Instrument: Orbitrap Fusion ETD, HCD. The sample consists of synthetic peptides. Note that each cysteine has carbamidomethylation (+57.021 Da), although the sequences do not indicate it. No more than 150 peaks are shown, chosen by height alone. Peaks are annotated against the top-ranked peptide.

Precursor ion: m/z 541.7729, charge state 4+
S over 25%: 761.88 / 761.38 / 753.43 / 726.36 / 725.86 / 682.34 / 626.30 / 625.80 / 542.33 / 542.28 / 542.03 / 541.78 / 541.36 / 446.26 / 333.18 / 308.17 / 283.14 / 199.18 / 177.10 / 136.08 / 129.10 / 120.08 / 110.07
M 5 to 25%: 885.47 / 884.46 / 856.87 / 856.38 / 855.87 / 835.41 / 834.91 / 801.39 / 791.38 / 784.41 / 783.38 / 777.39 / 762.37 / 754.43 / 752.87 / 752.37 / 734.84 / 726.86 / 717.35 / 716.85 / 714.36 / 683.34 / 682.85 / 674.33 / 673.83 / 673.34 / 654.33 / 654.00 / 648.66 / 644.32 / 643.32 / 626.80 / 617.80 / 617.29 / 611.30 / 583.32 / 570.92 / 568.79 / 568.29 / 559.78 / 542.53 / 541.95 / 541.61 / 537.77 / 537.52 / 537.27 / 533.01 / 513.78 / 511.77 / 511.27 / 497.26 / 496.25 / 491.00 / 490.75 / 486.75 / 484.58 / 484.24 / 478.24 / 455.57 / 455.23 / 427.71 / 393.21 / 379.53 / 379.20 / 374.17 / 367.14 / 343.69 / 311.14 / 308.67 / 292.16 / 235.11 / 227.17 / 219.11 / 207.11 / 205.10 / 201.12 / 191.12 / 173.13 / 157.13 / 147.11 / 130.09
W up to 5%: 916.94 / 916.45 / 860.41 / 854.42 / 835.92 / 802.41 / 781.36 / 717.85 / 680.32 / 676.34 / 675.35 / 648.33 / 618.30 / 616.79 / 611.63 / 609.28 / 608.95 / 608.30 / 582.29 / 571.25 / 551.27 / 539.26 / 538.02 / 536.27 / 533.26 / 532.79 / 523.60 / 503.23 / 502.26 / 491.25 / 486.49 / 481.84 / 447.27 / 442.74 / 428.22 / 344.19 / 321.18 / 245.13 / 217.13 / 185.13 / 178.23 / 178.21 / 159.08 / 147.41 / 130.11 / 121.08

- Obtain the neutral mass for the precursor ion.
  The calculation (m/z − 1.00728) × 4 returns 2163.062 Da.

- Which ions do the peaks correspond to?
  m/z 110.07: immonium H
m/z 120.08: immonium F
m/z 121.08: immonium F iso1
m/z 129.10: y1-H2O
m/z 130.09: y1-NH3
m/z 130.11: y1-H2O iso1
m/z 136.08: immonium Y
m/z 147.11: y1
m/z 159.08: int(AS)
m/z 173.13: int(SL-CO)
m/z 177.10: a2
m/z 191.12: int(FA-CO)
m/z 201.12: int(SL)
m/z 205.10: b2
m/z 219.11: int(FA)
m/z 283.14: int(YF-CO)
m/z 292.16: y5++
m/z 308.17: int(GIH)
m/z 311.14: int(YF)
m/z 333.18: y3
m/z 367.14: int(DNH)
m/z 379.20: y10+++
m/z 379.53: y10+++ iso1
m/z 442.74: y8++
m/z 446.26: y4
m/z 447.27: y4 iso1
m/z 455.23: y12+++
m/z 455.57: y12+++ iso1
m/z 478.24: b4-H2O
m/z 484.24: y13+++
m/z 484.58: y13+++ iso1
m/z 490.75: y17++++
m/z 491.00: y17++++ iso1
m/z 491.25: y17++++ iso2
m/z 496.25: b4
m/z 497.26: b4 iso1
m/z 502.26: y9-H2O++
m/z 511.27: y9++
m/z 511.77: y9++ iso1
m/z 537.27: precursor-H2O++++
m/z 537.52: precursor-NH3++++
m/z 537.77: precursor-NH3++++ iso1
m/z 538.02: precursor-NH3++++ iso2
m/z 541.78: precursor++++
m/z 542.03: precursor++++ iso1
m/z 542.28: precursor++++ iso2
m/z 542.53: precursor++++ iso3
m/z 559.78: y10-NH3++
m/z 568.29: y10++
m/z 568.79: y10++ iso1
m/z 583.32: y5
m/z 611.30: b16+++
m/z 611.63: b16+++ iso1
m/z 616.79: y11-H2O++
m/z 617.29: y11-NH3++
m/z 617.80: y11-NH3++ iso1
m/z 618.30: y11-NH3++ iso2
m/z 625.80: y11++
m/z 626.30: y11++ iso1
m/z 626.80: y11++ iso2
m/z 643.32: b5
m/z 644.32: b5 iso1
m/z 654.00: y17+++
m/z 654.33: y17+++ iso1
m/z 682.34: y12++
m/z 682.85: y12++ iso1
m/z 683.34: y12++ iso2
m/z 714.36: b6
m/z 716.85: y13-H2O++
m/z 717.35: y13-H2O++ iso1
m/z 717.85: y13-H2O++ iso2
m/z 725.86: y13++
m/z 726.36: y13++ iso1
m/z 726.86: y13++ iso2
m/z 734.84: b13++
m/z 752.37: y14-H2O++
m/z 752.87: y14-NH3++
m/z 753.43: y7
m/z 754.43: y7 iso1
m/z 761.38: y14++
m/z 761.88: y14++ iso1
m/z 762.37: y14++ iso2
m/z 783.38: b7-H2O
m/z 791.38: b14++
m/z 801.39: b7
m/z 802.41: b7 iso1
m/z 834.91: y15++
m/z 835.41: y15++ iso1
m/z 835.92: y15++ iso2
m/z 884.46: y8
m/z 885.47: y8 iso1
m/z 916.45: b16++
m/z 916.94: b16++ iso1

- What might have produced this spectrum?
  GFKYFASLDNHMGIHIGEK (very high)